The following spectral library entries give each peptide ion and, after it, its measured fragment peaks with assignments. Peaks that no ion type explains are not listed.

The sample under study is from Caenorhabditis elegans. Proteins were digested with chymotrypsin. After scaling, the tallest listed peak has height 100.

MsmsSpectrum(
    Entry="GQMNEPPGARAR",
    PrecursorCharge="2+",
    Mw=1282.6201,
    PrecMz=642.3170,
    msms=[(129.066,3,"internal-GA"),(169.061,7,"b2-NH3"),(175.119,9,"y1"),(186.087,28,"b2"),(227.103,2,"internal-EP"),(244.093,5,"internal-NE"),(246.091,6,"internal-MN"),(246.156,3,"y2"),(305.675,3,"y6-NH3++"),(314.188,9,"y6++"),(317.128,5,"b3"),(354.201,12,"y7-NH3++"),(375.134,4,"internal-MNE"),(414.144,4,"b4-NH3"),(418.231,4,"y8-H2O++"),(427.237,5,"y8++"),(431.171,4,"b4"),(484.258,4,"y9++"),(513.291,3,"y5-NH3"),(549.777,7,"y10++"),(560.213,6,"b5"),(610.342,15,"y6-NH3"),(613.804,2,"y11++"),(627.369,11,"y6"),(707.394,42,"y7-NH3"),(724.421,100,"y7"),(836.438,3,"y8-NH3"),(853.463,4,"y8"),(950.478,8,"y9-NH3"),(967.507,4,"y9"),(1081.518,9,"y10-NH3"),(1098.547,4,"y10"),(1109.510,2,"b11")]
)
Estimated confidence: 99%

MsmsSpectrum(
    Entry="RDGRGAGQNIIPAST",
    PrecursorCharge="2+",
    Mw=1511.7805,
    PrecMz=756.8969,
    msms=[(141.102,5,"internal-PA-CO"),(169.097,17,"internal-PA"),(186.087,3,"internal-GQ"),(255.108,7,"b2-NH3"),(272.136,100,"b2"),(357.178,5,"y4-H2O"),(375.188,26,"y4"),(391.191,3,"b8-NH3++"),(488.271,5,"y5"),(618.336,4,"b12++"),(747.899,4,"p-H2O++"),(781.365,4,"b8-NH3"),(884.446,11,"a9"),(895.415,27,"b9-NH3"),(912.441,36,"b9"),(997.531,45,"a10"),(1008.501,19,"b10-NH3"),(1025.526,40,"b10"),(1110.614,11,"a11"),(1120.607,4,"b11-H2O"),(1121.582,11,"b11-NH3"),(1138.610,28,"b11"),(1241.660,43,"y13"),(1306.695,7,"b13"),(1356.686,5,"y14")]
)
Estimated confidence: 98%

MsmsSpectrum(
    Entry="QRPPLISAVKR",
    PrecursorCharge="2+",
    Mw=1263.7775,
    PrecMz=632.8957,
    msms=[(175.119,23,"y1"),(267.157,5,"b2-H2O"),(268.141,43,"b2-NH3"),(285.167,30,"b2"),(303.214,1,"y2"),(308.197,1,"internal-PPL"),(387.736,1,"b7-H2O++"),(396.741,1,"b7++"),(421.281,2,"internal-PPLI"),(543.325,1,"y5-NH3"),(568.868,2,"y10++"),(579.351,2,"internal-PPLISA"),(592.358,2,"b5"),(673.437,4,"y6"),(677.446,1,"a6"),(705.441,2,"b6"),(786.521,2,"y7"),(792.474,1,"b7"),(835.515,2,"a8"),(863.509,5,"b8"),(883.572,13,"y8"),(934.584,7,"a9"),(962.585,7,"b9"),(980.625,100,"y9"),(1072.665,1,"b10-H2O"),(1090.674,16,"b10"),(1119.698,6,"y10-NH3")]
)
Estimated confidence: 99%

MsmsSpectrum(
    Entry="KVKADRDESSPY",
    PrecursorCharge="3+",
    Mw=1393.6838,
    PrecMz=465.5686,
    msms=[(136.076,15,"imm Y"),(182.081,9,"y1"),(200.176,3,"a2"),(210.160,5,"b2-H2O"),(228.171,11,"b2"),(279.135,100,"y2"),(458.201,2,"internal-ADRD"),(471.268,3,"internal-KADR"),(542.332,3,"b5"),(796.433,3,"b7-NH3"),(813.461,8,"b7"),(925.479,5,"b8-NH3"),(942.503,10,"b8"),(1001.542,4,"a9"),(1011.525,24,"b9-H2O"),(1029.536,27,"b9"),(1098.558,66,"b10-H2O"),(1116.567,86,"b10"),(1213.622,3,"b11")]
)
Estimated confidence: 99%